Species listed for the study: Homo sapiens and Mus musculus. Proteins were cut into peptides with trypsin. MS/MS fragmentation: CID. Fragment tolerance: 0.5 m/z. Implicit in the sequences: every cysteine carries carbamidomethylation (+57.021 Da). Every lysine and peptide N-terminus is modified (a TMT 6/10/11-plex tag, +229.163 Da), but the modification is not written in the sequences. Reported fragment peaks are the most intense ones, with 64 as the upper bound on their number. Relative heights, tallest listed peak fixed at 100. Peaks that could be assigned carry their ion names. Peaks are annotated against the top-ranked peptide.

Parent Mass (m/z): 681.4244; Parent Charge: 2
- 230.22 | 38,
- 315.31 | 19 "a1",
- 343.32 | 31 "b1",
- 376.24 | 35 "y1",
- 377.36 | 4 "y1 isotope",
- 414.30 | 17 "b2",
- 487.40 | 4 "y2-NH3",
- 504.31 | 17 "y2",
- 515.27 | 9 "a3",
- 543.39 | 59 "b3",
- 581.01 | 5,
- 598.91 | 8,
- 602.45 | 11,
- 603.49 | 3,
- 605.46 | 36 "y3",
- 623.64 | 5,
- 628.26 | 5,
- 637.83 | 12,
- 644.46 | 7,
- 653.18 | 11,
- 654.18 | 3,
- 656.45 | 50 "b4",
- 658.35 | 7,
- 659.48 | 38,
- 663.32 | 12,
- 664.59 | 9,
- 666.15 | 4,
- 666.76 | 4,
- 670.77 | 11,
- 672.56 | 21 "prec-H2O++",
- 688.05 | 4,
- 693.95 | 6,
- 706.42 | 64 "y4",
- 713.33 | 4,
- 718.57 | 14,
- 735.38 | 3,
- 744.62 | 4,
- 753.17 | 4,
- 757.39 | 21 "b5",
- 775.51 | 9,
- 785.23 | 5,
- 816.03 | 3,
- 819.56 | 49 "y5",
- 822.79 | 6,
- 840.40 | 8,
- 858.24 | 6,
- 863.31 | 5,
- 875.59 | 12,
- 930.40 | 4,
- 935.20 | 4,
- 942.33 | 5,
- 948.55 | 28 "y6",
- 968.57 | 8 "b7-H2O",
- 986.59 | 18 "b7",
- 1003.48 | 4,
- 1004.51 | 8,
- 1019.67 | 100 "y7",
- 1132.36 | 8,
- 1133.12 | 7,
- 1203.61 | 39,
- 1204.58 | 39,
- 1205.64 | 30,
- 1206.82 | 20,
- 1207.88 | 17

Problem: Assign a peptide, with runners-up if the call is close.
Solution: IAEITTQK [very high]

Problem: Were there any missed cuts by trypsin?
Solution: No missed sites.

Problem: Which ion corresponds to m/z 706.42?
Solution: Ion y4 is the peak at m/z 706.42: the last 4 residues (TTQK), charge 1+.